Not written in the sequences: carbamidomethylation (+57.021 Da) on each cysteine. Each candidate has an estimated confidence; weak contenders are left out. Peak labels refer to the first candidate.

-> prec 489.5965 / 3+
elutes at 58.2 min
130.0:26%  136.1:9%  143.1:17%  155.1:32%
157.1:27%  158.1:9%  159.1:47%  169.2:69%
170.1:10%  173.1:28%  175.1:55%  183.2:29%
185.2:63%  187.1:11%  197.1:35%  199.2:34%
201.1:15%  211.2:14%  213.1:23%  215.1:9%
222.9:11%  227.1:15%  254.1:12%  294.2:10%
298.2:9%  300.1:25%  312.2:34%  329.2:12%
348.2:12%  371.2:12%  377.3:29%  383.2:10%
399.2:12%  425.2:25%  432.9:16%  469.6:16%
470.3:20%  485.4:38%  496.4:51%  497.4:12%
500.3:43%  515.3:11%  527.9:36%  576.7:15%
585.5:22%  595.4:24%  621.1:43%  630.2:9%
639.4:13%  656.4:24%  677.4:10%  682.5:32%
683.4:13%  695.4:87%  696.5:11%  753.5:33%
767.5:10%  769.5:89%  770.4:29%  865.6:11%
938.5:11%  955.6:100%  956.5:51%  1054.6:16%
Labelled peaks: y(1) at 175.1, y(2) at 312.2, y(3) at 425.2, y(4) at 496.4, y(5) at 595.4, y(6) at 682.5, y(7) at 769.5, y(8) at 955.6, y(9) at 1054.6, y(9)^2 at 527.9, y(10)^2 at 576.7, y(12)^2 at 677.4, b(2) at 201.1, y(2)-H2O at 294.2, y(8)-NH3 at 938.5, b(2)-H2O at 183.2, b(7)-H2O at 767.5, a(2) at 173.1, b(3)-H2O or y(5)^2 at 298.2, imm W at 159.1, y(4)+i at 497.4, y(6)+i at 683.4, y(7)+i at 770.4, y(8)+i at 956.5
Peptide matches:
- ISDPVWSSVALHR, 99%
PTMs: none | Calculated monoisotopic mass: 1465.7678 Da | Share of listed intensity explained: 44% | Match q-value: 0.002 | Taxon: Mycolicibacterium smegmatis | Observed mass: 1465.768 Da | Order not fixed by the main ion series: none

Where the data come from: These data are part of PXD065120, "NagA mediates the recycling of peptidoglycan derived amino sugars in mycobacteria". The sample was obtained from Mycolicibacterium smegmatis. Sample details: material: whole cells; medium: Middlebrook 7H9; time: mid-exponential phase (OD600 0.8); genotype: nagA deletion mutant. Protease used: trypsin. These spectra were measured on Orbitrap Fusion. MS2 resolution: low (0.5 m/z tolerance).